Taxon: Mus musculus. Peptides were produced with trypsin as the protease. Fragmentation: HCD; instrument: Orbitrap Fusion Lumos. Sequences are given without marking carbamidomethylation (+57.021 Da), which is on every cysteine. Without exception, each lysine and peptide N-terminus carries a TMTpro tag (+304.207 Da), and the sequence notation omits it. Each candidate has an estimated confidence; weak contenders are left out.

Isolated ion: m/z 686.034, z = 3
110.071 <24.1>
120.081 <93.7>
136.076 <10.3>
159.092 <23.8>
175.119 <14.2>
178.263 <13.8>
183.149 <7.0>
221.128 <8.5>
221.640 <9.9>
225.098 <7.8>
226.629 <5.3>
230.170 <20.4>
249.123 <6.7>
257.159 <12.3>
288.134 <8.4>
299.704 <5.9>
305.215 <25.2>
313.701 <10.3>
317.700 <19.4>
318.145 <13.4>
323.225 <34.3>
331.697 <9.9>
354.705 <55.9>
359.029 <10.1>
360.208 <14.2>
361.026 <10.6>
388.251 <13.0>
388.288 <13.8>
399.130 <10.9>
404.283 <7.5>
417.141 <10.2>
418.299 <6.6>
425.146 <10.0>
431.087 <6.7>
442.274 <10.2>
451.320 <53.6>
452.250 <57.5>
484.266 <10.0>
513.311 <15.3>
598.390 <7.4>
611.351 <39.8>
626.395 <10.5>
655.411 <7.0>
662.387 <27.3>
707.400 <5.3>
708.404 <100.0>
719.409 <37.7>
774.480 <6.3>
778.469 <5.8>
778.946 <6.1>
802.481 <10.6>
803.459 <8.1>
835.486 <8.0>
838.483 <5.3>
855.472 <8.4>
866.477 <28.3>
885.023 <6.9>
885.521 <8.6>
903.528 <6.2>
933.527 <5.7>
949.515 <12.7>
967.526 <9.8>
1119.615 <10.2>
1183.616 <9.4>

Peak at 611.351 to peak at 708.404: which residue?
The difference is 97.053, which corresponds to proline (P), residue mass 97.053.

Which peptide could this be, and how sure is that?
1) M(ox)PLGFTFSFPCK	0.99

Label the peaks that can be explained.
y1 at 451.320; y2 at 611.351; y3 at 708.404; y3^2 at 354.705; y4 at 855.472; b1 at 452.250; b3 at 662.387; b4 at 719.409; b5 at 866.477; b6 at 967.526; b3-CH4SO at 598.390; b4-CH4SO at 655.411; b5-CH4SO at 802.481; b6-CH4SO at 903.528; b6-H2O at 949.515; b8-H2O at 1183.616; a5 at 838.483; FT-CO internal at 221.128; FT internal at 249.123; immonium F at 120.081; tag ion at 305.215

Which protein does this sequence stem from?
Hexokinase-1 (Hk1, P17710), residues 652 to 663.

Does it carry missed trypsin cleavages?
No missed sites.

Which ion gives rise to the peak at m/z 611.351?
Peak m/z 611.351 -> y2: the last 2 residues (CK), charge 1+.

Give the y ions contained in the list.
y1, y2, y3 and y4.